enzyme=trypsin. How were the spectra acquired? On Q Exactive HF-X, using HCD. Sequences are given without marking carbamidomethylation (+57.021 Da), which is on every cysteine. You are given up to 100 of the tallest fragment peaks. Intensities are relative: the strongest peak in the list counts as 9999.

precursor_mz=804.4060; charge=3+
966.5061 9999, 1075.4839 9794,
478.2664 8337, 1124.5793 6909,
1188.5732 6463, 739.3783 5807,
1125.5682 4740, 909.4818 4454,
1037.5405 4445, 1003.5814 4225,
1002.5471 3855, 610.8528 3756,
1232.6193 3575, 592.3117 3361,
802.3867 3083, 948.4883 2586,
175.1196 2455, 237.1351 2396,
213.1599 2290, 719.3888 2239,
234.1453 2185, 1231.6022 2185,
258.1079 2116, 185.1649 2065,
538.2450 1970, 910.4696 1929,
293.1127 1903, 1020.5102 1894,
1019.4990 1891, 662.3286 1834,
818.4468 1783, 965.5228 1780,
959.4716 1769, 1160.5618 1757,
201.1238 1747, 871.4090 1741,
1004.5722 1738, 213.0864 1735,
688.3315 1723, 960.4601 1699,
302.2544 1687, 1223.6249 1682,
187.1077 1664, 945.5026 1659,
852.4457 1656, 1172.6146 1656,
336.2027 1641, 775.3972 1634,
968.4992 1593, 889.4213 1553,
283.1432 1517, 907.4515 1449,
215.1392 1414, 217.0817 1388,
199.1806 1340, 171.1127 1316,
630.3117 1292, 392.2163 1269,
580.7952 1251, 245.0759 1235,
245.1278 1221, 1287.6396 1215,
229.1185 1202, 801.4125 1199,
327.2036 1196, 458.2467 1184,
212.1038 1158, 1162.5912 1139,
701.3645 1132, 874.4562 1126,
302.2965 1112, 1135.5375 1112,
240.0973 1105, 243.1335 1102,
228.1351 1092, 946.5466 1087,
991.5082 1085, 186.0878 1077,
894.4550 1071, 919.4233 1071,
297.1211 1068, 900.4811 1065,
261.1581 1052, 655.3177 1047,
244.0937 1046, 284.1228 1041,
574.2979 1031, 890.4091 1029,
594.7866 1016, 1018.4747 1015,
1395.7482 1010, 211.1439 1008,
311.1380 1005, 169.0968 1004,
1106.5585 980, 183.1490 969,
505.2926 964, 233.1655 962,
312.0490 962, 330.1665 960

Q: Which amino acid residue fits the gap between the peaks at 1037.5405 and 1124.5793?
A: The gap is 87.0388, which matches serine (S), residue mass 87.0320.

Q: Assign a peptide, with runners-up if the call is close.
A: VHVFGDFSEGLVSAGGIFNPFSK 99%

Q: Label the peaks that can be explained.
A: 169.0968 [internal VS-H2O] | 171.1127 [internal GL] | 185.1649 [internal LV-CO] | 186.0878 [internal AGG] | 187.1077 [internal VS] | 212.1038 [internal NP] | 213.1599 [internal LV] | 217.0817 [internal SE] | 228.1351 [internal GGI] | 233.1655 [internal IF-CO] | 234.1453 [y2] | 237.1351 [b2] | 245.1278 [internal PF] | 261.1581 [internal IF] | 336.2027 [b3] | 478.2664 [y4] | 538.2450 [b10(2+)] | 574.2979 [y5-H2O] | 592.3117 [y5] | 594.7866 [b11(2+)] | 655.3177 [b6] | 739.3783 [y6] | 802.3867 [b7] | 871.4090 [b8-H2O] | 889.4213 [b8] | 909.4818 [y8] | 948.4883 [y9-H2O] | 966.5061 [y9] | 1018.4747 [b9] | 1020.5102 [y10-NH3] | 1037.5405 [y10] | 1075.4839 [b10] | 1106.5585 [y11-H2O] | 1124.5793 [y11] | 1188.5732 [b11] | 1223.6249 [y12] | 1287.6396 [b12]

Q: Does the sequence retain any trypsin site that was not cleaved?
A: Zero.

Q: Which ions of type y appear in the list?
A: y2, y4, y5, y6, y8, y9, y10, y11 and y12.

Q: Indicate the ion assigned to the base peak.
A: The ion observed at m/z 966.5061 is y9. It represents the last 9 residues (GGIFNPFSK), charge 1+.